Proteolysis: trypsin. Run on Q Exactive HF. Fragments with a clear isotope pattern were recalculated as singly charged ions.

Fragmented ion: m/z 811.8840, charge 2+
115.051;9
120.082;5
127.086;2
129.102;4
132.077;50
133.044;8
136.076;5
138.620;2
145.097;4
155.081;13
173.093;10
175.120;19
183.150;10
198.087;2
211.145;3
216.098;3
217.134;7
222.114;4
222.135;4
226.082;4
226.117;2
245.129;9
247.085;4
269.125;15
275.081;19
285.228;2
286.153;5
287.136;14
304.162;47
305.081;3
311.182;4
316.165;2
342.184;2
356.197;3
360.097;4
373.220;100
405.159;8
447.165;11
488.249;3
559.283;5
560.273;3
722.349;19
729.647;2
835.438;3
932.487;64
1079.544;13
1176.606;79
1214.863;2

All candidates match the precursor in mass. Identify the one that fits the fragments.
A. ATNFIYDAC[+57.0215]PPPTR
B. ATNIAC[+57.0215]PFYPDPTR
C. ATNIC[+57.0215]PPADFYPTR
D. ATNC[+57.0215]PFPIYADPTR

D

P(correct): 0.99
Explained peaks: 175.120 (y1) | 373.220 (y3) | 488.249 (y4) | 559.283 (y5) | 722.349 (y6) | 835.438 (y7) | 932.487 (y8) | 1079.544 (y9) | 1176.606 (y10) | 173.093 (b2) | 287.136 (b3) | 447.165 (b4) | 356.197 (y3-NH3) | 155.081 (b2-H2O) | 269.125 (b3-H2O) | 145.097 (a2) | 183.150 (internal PI-CO) | 198.087 (internal TN-H2O) | 211.145 (internal PI) | 216.098 (internal TN) | 217.134 (internal PF-CO) | 245.129 (internal PF) | 247.085 (internal NC[+57.0215]-CO) | 275.081 (internal NC[+57.0215]) | 342.184 (internal PFP) | 405.159 (internal C[+57.0215]PF) | 560.273 (internal PIYAD) | 120.082 (imm. F) | 133.044 (imm. C(cam)) | 136.076 (imm. Y)